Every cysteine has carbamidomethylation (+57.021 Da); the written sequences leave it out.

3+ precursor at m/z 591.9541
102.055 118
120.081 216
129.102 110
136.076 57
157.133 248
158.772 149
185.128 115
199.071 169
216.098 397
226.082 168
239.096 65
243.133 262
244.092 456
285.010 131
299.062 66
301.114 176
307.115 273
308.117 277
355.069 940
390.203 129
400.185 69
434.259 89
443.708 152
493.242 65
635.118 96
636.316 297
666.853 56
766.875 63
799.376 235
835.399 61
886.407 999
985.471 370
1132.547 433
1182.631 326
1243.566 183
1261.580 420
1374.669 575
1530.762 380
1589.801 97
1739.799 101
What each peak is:
886.407,y7
1374.669,y11
244.092,b2
1132.547,y9
1261.580,y10
216.098,a2
1530.762,y13
985.471,y8
636.316,y5
243.133,IE internal
799.376,y6
120.081,immonium F
1243.566,y10-18
301.114,b3
226.082,b2-18
443.708,y7(2+)
390.203,IEF internal
102.055,immonium E
400.185,b4
493.242,y8(2+)
136.076,immonium Y
Sequence: NEGVIEFVSYSDMKR [99%]
Chemical formula: C77H120N20O26S; Calculated mass: 1772.8403 Da; Explained intensity: 64%; Bond coverage: 9 of 14; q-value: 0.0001; Protein match: Serine/arginine-rich splicing factor 4 (SRSF4, Q08170); Protein positions: 141-155; Precursor neutral mass: 1772.840 Da

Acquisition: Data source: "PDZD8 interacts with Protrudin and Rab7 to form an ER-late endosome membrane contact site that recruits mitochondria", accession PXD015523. The biological material was derived from Homo sapiens. Proteolysis was carried out with trypsin. Measurements were performed with Q Exactive Plus as the instrument. Note that fragments of known charge are reported as if singly charged.